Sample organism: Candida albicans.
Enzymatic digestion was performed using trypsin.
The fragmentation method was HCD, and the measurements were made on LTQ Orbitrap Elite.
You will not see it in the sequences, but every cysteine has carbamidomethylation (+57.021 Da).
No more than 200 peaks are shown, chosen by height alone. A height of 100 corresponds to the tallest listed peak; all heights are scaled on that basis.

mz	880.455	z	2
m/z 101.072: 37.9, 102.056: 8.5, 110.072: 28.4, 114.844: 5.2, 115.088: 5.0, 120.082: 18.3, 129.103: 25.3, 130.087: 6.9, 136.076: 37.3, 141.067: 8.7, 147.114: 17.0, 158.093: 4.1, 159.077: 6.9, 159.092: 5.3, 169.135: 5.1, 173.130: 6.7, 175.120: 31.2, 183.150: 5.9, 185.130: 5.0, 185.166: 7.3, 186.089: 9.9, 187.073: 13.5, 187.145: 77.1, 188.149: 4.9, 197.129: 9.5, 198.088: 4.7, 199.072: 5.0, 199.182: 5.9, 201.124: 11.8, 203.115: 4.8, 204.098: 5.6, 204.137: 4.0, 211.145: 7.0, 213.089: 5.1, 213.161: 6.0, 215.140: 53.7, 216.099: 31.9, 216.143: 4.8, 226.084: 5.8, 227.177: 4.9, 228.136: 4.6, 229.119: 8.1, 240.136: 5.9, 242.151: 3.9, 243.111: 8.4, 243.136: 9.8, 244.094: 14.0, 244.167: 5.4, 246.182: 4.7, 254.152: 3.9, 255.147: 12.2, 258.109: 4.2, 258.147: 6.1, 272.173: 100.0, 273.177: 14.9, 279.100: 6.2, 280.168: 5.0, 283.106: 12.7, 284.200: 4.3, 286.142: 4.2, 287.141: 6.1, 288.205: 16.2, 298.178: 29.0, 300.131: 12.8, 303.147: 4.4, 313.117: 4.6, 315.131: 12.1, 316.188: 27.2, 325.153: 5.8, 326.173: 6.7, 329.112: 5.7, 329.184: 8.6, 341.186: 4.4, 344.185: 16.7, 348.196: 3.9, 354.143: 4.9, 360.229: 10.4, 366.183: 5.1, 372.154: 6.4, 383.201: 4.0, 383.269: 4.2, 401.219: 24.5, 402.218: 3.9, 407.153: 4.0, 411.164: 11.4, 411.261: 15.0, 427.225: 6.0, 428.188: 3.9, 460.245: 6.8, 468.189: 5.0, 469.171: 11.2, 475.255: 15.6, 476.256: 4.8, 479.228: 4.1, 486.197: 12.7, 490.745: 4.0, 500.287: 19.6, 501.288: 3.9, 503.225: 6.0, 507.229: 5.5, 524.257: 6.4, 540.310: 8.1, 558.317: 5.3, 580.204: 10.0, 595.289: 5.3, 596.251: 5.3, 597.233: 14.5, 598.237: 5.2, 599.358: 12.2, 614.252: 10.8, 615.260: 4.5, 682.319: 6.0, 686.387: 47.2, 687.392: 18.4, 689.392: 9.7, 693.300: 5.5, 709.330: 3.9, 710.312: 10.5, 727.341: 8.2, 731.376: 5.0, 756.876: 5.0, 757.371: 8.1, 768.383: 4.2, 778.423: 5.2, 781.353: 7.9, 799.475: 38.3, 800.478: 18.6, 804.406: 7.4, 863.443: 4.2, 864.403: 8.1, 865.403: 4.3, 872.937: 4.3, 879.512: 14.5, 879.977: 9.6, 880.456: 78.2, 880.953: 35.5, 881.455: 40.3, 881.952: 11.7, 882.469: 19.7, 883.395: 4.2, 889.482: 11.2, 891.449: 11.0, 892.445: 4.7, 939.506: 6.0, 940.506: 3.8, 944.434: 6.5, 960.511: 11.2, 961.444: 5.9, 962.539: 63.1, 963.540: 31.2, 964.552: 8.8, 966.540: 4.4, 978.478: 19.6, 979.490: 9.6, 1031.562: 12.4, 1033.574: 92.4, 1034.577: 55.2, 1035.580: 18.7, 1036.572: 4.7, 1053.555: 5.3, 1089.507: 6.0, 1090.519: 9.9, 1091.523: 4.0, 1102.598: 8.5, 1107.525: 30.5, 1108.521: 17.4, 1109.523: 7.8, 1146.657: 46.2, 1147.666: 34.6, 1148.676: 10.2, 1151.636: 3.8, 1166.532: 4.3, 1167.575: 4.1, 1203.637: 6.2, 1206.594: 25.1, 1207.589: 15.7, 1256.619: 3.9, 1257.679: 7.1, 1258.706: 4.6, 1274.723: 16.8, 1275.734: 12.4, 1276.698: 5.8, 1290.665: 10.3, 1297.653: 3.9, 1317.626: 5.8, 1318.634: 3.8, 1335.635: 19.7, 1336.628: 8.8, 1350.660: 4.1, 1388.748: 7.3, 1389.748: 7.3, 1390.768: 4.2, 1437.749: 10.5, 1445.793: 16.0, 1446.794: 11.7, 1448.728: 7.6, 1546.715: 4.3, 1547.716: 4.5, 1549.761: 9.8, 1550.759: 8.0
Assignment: ADQGNQLAYLSVVEPR
Estimated confidence: near certain, 99%
Mods: none
Explained intensity: 53%
Backbone bonds with an ion: 14 of 15
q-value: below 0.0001
From protein: Probable NADPH dehydrogenase (CAALFM_C601420CA, Q5A4J9)
Location: 275-290
Stretches of unproven order: A1-D2
Explained peaks:
101.07  Q immonium
102.06  E immonium
136.08  Y immonium
158.09  y1-NH3
159.08  a2
173.13  int LS-CO
175.12  y1
185.13  int LA
186.09  int QG
187.07  b2
201.12  int LS
216.10  int DQ-CO
229.12  int VE
242.15  int QL
243.11  int NQ
244.09  int DQ
255.15  y2-NH3
272.17  y2
273.18  y2 iso1
287.14  a3
300.13  int QGN
315.13  b3
326.17  int VEP
348.20  int LAY
354.14  b4-H2O
372.15  b4
383.20  y3-H2O
401.22  y3
468.19  b5-H2O
469.17  b5-NH3
476.26  int QLAY
486.20  b5
500.29  y4
501.29  y4 iso1
596.25  b6-H2O
597.23  b6-NH3
598.24  b6-NH3 iso1
599.36  y5
614.25  b6
615.26  b6 iso1
686.39  y6
687.39  y6 iso1
709.33  b7-H2O
710.31  b7-NH3
727.34  b7
778.42  y14-H2O^2
781.35  b8-NH3
799.48  y7
800.48  y7 iso1
880.46  parent^2
880.95  parent^2 iso1
881.46  parent^2 iso2
881.95  parent^2 iso3
961.44  b9
962.54  y8
963.54  y8 iso1
1033.57  y9
1034.58  y9 iso1
1035.58  y9 iso2
1146.66  y10
1147.67  y10 iso1
1148.68  y10 iso2
1257.68  y11-NH3
1274.72  y11
1275.73  y11 iso1
1388.75  y12
1389.75  y12 iso1
1445.79  y13
1446.79  y13 iso1